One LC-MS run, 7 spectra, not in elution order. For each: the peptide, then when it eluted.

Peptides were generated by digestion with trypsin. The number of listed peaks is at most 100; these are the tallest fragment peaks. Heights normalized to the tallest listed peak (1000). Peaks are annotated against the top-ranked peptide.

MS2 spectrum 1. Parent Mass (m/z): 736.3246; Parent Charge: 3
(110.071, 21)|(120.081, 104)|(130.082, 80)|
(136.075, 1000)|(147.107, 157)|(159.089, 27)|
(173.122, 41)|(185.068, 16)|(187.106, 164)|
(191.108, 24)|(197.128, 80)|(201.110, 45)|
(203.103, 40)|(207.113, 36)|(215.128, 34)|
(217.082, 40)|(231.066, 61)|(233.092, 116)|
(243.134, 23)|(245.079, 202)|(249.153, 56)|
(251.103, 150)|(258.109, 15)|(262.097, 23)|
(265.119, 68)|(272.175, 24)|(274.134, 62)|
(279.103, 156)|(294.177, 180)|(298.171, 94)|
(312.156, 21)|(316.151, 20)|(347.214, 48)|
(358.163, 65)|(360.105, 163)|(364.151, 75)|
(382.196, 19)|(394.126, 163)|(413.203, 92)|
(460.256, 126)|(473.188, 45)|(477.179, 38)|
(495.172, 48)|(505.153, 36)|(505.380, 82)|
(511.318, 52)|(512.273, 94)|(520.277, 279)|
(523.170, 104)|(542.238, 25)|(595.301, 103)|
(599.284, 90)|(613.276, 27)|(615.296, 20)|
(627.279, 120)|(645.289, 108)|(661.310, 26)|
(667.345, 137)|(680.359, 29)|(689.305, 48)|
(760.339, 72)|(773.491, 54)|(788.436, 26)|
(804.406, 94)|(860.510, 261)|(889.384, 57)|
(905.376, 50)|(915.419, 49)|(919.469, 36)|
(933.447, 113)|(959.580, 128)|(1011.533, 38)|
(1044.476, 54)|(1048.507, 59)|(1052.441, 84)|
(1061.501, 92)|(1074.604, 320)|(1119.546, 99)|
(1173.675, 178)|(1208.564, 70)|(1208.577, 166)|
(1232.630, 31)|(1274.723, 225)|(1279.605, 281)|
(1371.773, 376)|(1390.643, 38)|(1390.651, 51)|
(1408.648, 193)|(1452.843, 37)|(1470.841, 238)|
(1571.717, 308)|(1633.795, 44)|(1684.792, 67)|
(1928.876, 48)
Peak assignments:
  294.177 y2
  520.277 y4
  667.345 y5
  804.406 y6
  933.447 y7
  1061.501 y8
  1208.577 y9
  1279.605 y10
  1408.648 y11
  1571.717 y12
  1684.792 y13
  1928.876 y15
  279.103 b2
  394.126 b3
  523.170 b4
  1044.476 y8-17
  1390.643 y11-18
  505.153 b4-18
  251.103 a2
  495.172 a4
  217.082 internal-DE-28
  243.134 internal-EI
  245.079 internal-DE
  258.109 internal-QE
  358.163 internal-DEI
  360.105 internal-DDE
  364.151 internal-YEA
  473.188 internal-DDEI
  542.238 internal-FQEH
  110.071 immonium H
  120.081 immonium F
  136.075 immonium Y
Proposed sequence: YDDEIYEAFQEHFPEFK - very high
RT: 63.8 min

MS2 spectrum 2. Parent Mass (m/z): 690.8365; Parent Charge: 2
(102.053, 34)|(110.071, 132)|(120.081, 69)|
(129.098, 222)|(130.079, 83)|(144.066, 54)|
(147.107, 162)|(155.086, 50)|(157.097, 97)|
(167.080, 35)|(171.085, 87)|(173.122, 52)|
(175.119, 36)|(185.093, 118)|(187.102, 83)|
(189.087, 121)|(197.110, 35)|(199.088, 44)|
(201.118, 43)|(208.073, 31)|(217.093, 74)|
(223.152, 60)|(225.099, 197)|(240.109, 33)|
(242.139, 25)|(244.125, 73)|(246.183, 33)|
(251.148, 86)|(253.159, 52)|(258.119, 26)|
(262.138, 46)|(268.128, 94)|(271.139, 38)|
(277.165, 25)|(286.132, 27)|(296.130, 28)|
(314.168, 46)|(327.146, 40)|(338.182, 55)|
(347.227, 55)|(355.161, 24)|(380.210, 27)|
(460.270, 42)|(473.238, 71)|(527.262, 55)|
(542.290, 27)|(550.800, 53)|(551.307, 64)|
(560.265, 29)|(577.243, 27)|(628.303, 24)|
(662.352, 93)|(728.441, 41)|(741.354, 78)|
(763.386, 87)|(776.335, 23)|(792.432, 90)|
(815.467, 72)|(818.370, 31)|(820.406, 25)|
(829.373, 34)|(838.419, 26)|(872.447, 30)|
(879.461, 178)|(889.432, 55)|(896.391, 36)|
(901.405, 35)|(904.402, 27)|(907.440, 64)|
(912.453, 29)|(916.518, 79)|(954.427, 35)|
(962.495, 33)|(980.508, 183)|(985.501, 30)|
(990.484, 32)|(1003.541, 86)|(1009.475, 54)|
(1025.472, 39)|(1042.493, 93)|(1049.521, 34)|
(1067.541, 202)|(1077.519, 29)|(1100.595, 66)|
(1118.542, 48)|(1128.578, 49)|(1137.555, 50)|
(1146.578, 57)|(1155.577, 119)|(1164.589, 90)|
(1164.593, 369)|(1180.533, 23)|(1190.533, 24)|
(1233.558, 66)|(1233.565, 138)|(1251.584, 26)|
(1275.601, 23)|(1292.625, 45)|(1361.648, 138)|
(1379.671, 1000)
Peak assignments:
  246.183 y2
  347.227 y3
  792.432 y7
  879.461 y8
  980.508 y9
  1067.541 y10
  1164.593 y11
  815.467 y8-64
  962.495 y9-18
  1003.541 y10-64
  1049.521 y10-18
  1100.595 y11-64
  1146.578 y11-18
  189.087 a2
Proposed sequence: DTPSTSGM[Oxidation]QLTVK - very high
RT: 8.4 min

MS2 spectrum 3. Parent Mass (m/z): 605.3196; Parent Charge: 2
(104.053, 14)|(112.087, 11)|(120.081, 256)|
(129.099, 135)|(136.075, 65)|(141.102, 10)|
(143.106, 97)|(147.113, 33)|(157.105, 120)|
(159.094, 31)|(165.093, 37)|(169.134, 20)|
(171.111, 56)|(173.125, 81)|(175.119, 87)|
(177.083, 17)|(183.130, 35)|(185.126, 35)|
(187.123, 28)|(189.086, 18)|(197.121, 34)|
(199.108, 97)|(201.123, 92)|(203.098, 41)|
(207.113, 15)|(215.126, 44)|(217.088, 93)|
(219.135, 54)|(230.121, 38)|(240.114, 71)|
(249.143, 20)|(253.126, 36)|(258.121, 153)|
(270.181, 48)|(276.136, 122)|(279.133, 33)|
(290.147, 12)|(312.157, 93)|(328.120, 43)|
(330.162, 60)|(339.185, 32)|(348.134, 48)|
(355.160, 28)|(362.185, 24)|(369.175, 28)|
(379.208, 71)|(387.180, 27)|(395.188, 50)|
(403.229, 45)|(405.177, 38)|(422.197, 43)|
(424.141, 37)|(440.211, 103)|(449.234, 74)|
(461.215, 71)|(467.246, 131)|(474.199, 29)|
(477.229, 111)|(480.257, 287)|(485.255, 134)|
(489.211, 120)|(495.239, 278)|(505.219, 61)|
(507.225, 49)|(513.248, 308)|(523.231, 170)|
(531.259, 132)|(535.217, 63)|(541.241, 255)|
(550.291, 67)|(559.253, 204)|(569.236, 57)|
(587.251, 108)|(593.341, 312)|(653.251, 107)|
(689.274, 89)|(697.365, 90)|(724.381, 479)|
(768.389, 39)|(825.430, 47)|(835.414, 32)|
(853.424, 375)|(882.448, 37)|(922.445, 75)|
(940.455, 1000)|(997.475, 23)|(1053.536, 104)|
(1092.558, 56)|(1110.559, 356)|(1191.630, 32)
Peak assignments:
  175.119 y1
  379.208 y3
  480.257 y4
  593.341 y5
  724.381 y6
  853.424 y7
  940.455 y8
  1053.536 y9
  1110.559 y10
  270.181 b3
  362.185 y3-17
  835.414 y7-18
  922.445 y8-18
  1092.558 y10-18
  171.111 internal-GL
  201.123 internal-LS
  104.053 immonium M
  112.087 immonium R-17
  120.081 immonium F
Proposed sequence: VGLSEMITFGR - very high
RT: 51.9 min

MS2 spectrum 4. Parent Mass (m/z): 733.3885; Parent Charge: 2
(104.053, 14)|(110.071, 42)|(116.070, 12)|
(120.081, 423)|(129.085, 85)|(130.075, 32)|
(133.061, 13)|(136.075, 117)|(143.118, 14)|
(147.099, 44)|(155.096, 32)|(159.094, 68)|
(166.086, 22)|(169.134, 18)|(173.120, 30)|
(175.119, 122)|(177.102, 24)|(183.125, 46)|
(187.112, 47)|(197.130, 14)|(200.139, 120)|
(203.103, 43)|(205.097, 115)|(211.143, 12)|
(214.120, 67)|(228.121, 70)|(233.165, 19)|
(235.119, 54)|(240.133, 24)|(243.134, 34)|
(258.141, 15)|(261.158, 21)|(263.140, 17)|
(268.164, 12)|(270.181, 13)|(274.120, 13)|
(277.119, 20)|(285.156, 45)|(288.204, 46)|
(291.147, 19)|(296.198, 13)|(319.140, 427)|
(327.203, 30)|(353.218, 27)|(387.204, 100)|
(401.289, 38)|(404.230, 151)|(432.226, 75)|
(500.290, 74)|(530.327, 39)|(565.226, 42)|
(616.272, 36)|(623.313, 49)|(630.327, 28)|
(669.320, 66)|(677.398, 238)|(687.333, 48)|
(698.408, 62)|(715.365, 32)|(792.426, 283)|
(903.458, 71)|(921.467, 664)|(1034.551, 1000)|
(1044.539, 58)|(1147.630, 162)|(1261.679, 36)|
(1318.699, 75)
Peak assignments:
  175.119 y1
  288.204 y2
  401.289 y3
  530.327 y4
  677.398 y5
  792.426 y6
  921.467 y7
  1034.551 y8
  1147.630 y9
  1261.679 y10
  1318.699 y11
  205.097 b2
  319.140 b3
  432.226 b4
  903.458 y7-18
  177.102 a2
  291.147 a3
  404.230 a4
  243.134 internal-LE
  277.119 internal-FE
  285.156 internal-GNI
  120.081 immonium F
Proposed sequence: FGNILEDFEILR - very high
RT: 79.9 min

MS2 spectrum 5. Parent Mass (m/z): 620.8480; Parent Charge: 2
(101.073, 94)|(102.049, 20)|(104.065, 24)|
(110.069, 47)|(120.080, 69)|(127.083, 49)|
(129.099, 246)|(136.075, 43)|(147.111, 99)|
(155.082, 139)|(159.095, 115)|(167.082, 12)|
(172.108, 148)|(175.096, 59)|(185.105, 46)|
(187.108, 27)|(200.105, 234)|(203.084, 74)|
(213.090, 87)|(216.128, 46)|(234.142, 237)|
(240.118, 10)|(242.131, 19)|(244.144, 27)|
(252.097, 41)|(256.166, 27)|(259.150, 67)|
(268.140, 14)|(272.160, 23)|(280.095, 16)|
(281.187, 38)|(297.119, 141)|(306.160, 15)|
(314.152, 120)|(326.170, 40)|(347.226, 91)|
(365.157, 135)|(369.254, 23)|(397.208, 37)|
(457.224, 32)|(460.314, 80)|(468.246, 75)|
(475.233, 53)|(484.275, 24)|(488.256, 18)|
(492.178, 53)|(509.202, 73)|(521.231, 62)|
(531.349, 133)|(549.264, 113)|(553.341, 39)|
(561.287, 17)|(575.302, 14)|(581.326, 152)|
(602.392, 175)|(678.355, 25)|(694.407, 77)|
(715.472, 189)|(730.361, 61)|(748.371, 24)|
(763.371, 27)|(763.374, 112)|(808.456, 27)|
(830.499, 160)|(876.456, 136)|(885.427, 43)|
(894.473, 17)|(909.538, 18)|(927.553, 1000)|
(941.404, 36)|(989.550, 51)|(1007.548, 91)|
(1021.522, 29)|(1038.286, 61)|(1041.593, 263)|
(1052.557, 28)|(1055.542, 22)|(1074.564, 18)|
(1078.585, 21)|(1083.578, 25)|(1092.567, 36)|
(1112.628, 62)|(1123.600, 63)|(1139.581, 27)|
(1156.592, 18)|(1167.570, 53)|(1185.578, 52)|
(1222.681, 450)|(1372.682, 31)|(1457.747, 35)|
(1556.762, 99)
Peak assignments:
  147.111 y1
  234.142 y2
  347.226 y3
  460.314 y4
  531.349 y5
  602.392 y6
  715.472 y7
  830.499 y8
  927.553 y9
  1041.593 y10
  1112.628 y11
  200.105 b2
  314.152 b3
  894.473 b9
  1007.548 b10
  909.538 y9-18
  297.119 b3-17
  509.202 b5-17
  763.374 b8-18
  876.456 b9-18
  989.550 b10-18
  172.108 a2
  256.166 internal-LAA
  326.170 internal-PDL
  397.208 internal-PDLA
  468.246 internal-PDLAA
  581.326 internal-PDLAAL
Proposed sequence: QANPDLAALISK - very high
RT: 40.9 min

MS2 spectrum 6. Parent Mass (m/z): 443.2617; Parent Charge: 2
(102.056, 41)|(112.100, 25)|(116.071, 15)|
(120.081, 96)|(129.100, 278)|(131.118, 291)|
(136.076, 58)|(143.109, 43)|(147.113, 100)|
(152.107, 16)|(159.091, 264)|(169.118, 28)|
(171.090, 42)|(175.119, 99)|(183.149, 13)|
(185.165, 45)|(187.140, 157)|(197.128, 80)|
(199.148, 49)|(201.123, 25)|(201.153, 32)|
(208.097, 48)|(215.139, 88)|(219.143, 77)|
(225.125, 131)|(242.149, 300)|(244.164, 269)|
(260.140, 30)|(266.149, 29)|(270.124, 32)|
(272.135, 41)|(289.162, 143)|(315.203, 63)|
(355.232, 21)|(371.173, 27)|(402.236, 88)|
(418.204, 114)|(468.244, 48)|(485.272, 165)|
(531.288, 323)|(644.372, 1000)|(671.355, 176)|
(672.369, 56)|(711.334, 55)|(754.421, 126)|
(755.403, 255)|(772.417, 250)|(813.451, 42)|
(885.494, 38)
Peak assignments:
  175.119 y1
  289.162 y2
  418.204 y3
  531.288 y4
  266.149 y4^2
  644.372 y5
  772.417 y6
  242.149 b2
  355.232 b3
  272.135 y2-17
  754.421 y6-18
  755.403 y6-17
  225.125 b2-17
  102.056 immonium E
Proposed sequence: LQLLENR - very high
RT: 18.9 min

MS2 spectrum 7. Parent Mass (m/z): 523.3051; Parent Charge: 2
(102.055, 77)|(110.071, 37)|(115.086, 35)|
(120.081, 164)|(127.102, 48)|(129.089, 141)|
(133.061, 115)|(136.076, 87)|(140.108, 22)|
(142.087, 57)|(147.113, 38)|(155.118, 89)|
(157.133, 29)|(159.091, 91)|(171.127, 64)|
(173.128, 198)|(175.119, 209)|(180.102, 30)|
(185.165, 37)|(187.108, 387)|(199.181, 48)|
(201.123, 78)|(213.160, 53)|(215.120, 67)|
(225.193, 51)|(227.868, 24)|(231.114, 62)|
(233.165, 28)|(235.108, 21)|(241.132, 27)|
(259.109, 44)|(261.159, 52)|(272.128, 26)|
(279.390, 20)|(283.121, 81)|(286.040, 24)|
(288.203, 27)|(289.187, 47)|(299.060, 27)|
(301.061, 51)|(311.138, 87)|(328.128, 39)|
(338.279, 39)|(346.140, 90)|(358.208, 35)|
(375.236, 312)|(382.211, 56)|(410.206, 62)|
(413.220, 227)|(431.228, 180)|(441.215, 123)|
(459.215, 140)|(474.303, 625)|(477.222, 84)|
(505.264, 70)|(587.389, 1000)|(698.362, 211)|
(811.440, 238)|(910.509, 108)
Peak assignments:
  175.119 y1
  288.203 y2
  375.236 y3
  474.303 y4
  587.389 y5
  259.109 b2
  346.140 b3
  358.208 y3-17
  328.128 b3-18
  441.215 b4-18
  231.114 a2
  173.128 internal-SI-28
  185.165 internal-IV-28
  187.108 internal-VS
  201.123 internal-SI
  213.160 internal-IV
  235.108 internal-FS
  120.081 immonium F
Proposed sequence: [Gln->pyro-Glu]-QFSIIVSLR - very high
RT: 79.2 min